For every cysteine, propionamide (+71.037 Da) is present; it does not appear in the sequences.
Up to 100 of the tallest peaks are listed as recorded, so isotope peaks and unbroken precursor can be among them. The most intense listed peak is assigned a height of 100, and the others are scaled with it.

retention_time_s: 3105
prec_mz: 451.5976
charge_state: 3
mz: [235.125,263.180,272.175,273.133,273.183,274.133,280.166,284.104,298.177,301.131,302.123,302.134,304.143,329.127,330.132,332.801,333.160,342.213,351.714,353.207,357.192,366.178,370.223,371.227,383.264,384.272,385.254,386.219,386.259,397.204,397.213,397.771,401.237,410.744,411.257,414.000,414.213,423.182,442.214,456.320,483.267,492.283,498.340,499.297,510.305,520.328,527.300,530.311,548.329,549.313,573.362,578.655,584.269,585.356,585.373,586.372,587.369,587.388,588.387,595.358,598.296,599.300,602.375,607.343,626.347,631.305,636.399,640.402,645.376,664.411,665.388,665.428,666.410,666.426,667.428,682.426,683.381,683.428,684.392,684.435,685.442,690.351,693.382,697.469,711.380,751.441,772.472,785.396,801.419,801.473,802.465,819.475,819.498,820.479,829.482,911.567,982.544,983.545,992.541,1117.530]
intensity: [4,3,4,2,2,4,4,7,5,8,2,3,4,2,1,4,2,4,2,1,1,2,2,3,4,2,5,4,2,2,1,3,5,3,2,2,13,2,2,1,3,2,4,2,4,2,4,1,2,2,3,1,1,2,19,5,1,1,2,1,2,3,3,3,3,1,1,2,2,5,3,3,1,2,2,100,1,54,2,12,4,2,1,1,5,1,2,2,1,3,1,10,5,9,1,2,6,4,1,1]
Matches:
1. GSIIYHPSLLPR: 90%
2. GSIIYHPSILPR: 10%
I/L variants: identical fragment masses.
Molecular formula: C63H101N17O16
Monoisotopic mass: 1351.7612 Da
Explained intensity: 67%
Cleavages seen: 8 of 11
Precursor neutral mass: 1351.771 Da
Termini: one end was not made by the enzyme
Assignments (top candidate): 272.175 y2, 385.254 y3, 498.340 y4, 585.373 y5, 682.426 y6, 819.475 y7, 982.544 y8, 548.329 y9(2+), 371.227 b4, 664.411 y6-H2O, 665.388 y6-NH3, 801.473 y7-H2O, 802.465 y7-NH3, 401.237 y7-H2O(2+), 483.267 y8-NH3(2+), 273.133 internal YH-CO, 280.166 internal PSL-H2O, 298.177 internal PSL, 301.131 internal YH, 411.257 internal PSLL, 414.213 internal IYH, 527.300 internal IIYH, 302.134 internal YH+i, 386.259 y3+i, 586.372 y5+i, 683.428 y6+i, 684.435 y6+2i, 685.442 y6+3i, 820.479 y7+i, 983.545 y8+i

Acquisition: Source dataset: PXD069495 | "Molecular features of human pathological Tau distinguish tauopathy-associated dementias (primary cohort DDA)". The biological material was derived from Homo sapiens. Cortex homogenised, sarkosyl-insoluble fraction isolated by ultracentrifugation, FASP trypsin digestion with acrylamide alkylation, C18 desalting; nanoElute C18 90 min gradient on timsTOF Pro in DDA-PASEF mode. Conditions of this sample: material: cerebral cortex; clinical group: chronic traumatic encephalopathy; extract: sarkosyl-insoluble fraction. Digest: trypsin. Instrument for these spectra: timsTOF Pro.